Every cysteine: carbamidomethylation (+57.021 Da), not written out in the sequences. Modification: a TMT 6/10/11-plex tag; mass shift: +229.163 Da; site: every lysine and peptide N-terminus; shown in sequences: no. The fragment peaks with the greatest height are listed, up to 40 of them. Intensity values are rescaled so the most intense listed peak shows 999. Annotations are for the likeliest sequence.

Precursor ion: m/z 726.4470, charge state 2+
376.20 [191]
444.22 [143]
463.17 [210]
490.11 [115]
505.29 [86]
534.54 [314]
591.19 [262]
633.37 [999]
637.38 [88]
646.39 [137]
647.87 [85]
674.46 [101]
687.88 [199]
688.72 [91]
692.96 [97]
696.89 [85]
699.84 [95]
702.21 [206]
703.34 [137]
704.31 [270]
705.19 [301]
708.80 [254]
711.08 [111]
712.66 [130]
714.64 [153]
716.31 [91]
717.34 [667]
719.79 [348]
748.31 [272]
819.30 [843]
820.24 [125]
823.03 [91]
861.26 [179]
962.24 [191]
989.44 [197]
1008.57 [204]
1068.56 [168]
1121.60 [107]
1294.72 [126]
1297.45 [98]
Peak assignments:
376.20,y1
463.17,y2
633.37,y4
748.31,y5
861.26,y6
1008.57,y7
1121.60,y8
444.22,b2
591.19,b3
704.31,b4
819.30,b5
989.44,b7
717.34,prec-H2O++
820.24,b5 isotope
Leading candidate: TLFIN[Deamidated]GISK (confidence 99%)
Modifications: deamidation on N5 | Precursor mass error: -0.5 ppm | Matched intensity: 55% | Source protein: Mechanosensitive cation channel TMEM63B (Tmem63b, Q3TWI9) | Residues whose order the peaks leave open: G6-I7

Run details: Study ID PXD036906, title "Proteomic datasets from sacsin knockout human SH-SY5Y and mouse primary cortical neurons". The sample comes from Mus musculus. Digestion enzyme: trypsin. Fragmentation technique: CID. Fragment tolerance: 0.5 m/z.